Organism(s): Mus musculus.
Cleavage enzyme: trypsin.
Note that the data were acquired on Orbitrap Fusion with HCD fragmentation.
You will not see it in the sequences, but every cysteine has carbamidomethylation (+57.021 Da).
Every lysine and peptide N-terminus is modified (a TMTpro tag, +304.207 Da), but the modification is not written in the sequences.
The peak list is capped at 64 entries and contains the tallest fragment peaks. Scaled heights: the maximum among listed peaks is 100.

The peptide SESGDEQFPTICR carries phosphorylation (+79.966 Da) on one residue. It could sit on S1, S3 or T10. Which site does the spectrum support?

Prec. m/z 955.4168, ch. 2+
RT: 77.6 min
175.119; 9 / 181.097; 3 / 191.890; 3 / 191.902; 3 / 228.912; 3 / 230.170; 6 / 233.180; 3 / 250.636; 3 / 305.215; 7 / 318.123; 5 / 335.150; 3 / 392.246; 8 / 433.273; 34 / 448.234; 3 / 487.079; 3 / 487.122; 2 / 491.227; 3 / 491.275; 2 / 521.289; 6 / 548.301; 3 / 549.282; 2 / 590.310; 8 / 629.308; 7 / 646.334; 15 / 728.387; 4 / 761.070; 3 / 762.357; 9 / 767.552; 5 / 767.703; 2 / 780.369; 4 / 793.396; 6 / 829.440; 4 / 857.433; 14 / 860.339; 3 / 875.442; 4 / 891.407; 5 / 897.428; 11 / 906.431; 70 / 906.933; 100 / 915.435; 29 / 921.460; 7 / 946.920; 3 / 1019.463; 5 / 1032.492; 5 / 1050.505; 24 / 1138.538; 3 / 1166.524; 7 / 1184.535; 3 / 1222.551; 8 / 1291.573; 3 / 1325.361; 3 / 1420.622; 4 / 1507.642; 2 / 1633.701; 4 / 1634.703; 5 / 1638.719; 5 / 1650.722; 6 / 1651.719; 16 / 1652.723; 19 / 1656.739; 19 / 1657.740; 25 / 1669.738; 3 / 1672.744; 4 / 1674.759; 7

The modification sits at S3, so the peptide is SES[Phospho]GDEQFPTICR. A fit to b1 at 392.246 and b2 at 521.289 is obtained with S3 and not with S1. What is seen for y5 at 646.334, y8 at 1050.505 and y10 at 1222.551 fits S3 and does not fit T10.

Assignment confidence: very strong
Peak assignments: {"175.119": "y1", "335.150": "y2", "448.234": "y3", "549.282": "y4", "646.334": "y5", "793.396": "y6", "921.460": "y7", "1050.505": "y8", "1222.551": "y10", "392.246": "b1", "521.289": "b2", "860.339": "b5", "318.123": "y2-NH3", "629.308": "y5-NH3", "1032.492": "y8-H2O", "1291.573": "y11-H3PO4", "1420.622": "y12-H3PO4", "590.310": "b3-H3PO4", "762.357": "b5-H3PO4", "891.407": "b6-H3PO4", "1019.463": "b7-H3PO4", "1166.524": "b8-H3PO4", "906.431": "parent-H3PO4(2+)", "305.215": "cleaved tag", "906.933": "parent-H3PO4(2+)+i"}